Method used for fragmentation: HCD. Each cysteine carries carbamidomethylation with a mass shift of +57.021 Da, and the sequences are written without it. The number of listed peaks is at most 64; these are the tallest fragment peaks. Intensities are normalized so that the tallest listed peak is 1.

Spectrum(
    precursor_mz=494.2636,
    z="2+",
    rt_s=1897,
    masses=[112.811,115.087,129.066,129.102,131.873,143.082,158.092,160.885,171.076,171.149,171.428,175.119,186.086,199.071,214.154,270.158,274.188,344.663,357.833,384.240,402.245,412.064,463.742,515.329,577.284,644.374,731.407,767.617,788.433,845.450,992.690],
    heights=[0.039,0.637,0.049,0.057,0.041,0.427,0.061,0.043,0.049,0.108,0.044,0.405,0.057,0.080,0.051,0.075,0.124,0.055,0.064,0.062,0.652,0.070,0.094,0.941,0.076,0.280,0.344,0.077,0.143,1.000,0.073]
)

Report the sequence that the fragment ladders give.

The precursor ion at m/z 494.2636 carries charge 2+, so its neutral mass is 986.513 Da.

y fragments, read from the C-terminus, starting with one water and one proton (19.018):
y1 175.119: +156.101 = R
y2 274.188: +99.069 = V
y3 402.245: +128.057 = Q
y4 515.329: +113.084 = L/I
y5 644.374: +129.045 = E
y6 731.407: +87.033 = S
y7 788.433: +57.026 = G
y8 845.450: +57.017 = G
From the last y ion up to MH+: 142.07 = tentatively A + A

Sequence with mass gaps: {142.07}GGSELQVR. L is written for L/I.

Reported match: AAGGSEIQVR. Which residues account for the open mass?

142.07 Da is AA, whose residues add up to 142.074.
Peptide mass: 986.515 Da (calculated).

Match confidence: confident
Interpreted peaks:
ion	m/z
y(1) +R	175.119
y(2) +V	274.188
y(3) +Q	402.245
y(4) +I	515.329
y(5) +E	644.374
y(6) +S	731.407
y(7) +G	788.433
y(8) +G	845.450
b(2) +AA	143.082
y(1)-17	158.092
a(2)	115.087
int. AG	129.066
int. AGG	186.086